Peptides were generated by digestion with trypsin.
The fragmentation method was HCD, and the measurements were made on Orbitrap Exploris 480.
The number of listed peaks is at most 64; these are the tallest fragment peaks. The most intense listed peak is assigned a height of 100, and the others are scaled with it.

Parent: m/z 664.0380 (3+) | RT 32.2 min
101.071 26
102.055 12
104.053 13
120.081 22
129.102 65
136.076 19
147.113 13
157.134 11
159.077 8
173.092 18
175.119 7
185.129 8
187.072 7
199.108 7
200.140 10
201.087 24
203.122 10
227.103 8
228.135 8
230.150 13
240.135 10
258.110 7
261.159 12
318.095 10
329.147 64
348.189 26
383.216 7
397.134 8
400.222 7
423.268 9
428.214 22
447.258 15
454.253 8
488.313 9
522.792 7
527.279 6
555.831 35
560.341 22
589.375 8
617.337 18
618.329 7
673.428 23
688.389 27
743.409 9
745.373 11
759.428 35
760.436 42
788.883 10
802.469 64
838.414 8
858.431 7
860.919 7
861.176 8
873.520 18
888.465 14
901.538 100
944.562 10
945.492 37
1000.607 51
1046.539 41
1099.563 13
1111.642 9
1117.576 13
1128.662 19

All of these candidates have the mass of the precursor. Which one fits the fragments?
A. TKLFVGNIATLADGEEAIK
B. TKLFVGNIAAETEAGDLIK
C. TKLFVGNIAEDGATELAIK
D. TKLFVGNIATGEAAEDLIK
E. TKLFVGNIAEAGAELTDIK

D; TKLFVGNIATGEAAEDLIK. Count the b and y ions that match: 9 for A, 9 for B, 9 for C, 13 for D and 8 for E.

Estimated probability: 99%
Identified fragments: 102.055 -> immonium E, 120.081 -> immonium F, 129.102 -> y1-H2O, 147.113 -> y1, 230.150 -> b2, 258.110 -> internal-GEA, 400.222 -> internal-NIAT, 488.313 -> y4, 589.375 -> b5, 688.389 -> y6, 743.409 -> b7-NH3, 759.428 -> y7, 760.436 -> b7, 873.520 -> b8, 888.465 -> y8, 944.562 -> b9, 945.492 -> y9, 1046.539 -> y10, 1099.563 -> y11-H2O, 1117.576 -> y11
Probably co-isolated: AEQVVEILVSGGK, 2+, precursor 664.87. Ions: 201.087 -> b2, 261.159 -> y3, 329.147 -> b3, 348.189 -> y4, 428.214 -> b4, 447.258 -> y5, 560.341 -> y6, 673.428 -> y7, 802.469 -> y8, 901.538 -> y9, 1000.607 -> y10, 1128.662 -> y11